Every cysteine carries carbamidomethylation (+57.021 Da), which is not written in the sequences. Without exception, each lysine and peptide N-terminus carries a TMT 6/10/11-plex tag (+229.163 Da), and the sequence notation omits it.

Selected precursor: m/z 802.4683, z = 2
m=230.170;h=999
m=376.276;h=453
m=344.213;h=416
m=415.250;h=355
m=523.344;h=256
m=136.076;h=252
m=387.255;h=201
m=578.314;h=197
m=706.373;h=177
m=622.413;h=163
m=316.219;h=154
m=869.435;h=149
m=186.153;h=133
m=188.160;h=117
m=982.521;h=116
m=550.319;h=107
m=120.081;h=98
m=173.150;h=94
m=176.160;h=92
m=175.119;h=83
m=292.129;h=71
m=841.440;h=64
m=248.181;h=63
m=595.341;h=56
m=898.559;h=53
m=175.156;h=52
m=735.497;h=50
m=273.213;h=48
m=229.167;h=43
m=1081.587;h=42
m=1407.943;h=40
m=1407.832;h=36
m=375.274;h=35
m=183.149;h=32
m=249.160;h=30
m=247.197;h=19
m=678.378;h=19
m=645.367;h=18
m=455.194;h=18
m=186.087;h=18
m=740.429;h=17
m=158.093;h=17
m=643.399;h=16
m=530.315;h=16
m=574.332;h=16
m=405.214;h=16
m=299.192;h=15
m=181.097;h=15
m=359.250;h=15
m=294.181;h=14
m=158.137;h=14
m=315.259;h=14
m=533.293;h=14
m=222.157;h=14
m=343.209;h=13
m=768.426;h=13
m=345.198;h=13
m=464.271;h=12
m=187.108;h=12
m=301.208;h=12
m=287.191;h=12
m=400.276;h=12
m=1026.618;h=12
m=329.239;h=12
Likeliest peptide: NAYQYIVFK [high, 99%]
Mods: only the fixed ones
Molecular formula: C72[13C]8H120N14[15N]2O18
Calculated monoisotopic mass: 1602.9176 Da
Error: +2.8 ppm
Bonds covered: 8 of 8
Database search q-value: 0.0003
Organism: Emiliania huxleyi
Identified fragments: 120.08 [imm. F] | 136.08 [imm. Y] | 230.17 [whole tag] | 292.13 [internal YQ] | 316.22 [a1] | 344.21 [b1] | 359.25 [y1-NH3] | 376.28 [y1] | 387.26 [a2] | 405.21 [internal QYI] | 415.25 [b2] | 455.19 [internal YQY] | 523.34 [y2] | 550.32 [a3] | 578.31 [b3] | 595.34 [y7^2+] | 622.41 [y3] | 678.38 [a4] | 706.37 [b4] | 735.50 [y4] | 841.44 [a5] | 869.44 [b5] | 898.56 [y5] | 982.52 [b6] | 1026.62 [y6] | 1081.59 [b7]

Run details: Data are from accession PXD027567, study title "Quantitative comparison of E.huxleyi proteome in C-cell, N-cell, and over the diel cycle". In terms of species, the sample is from Emiliania huxleyi. The protease used was trypsin. Data were collected with HCD fragmentation on Q Exactive HF.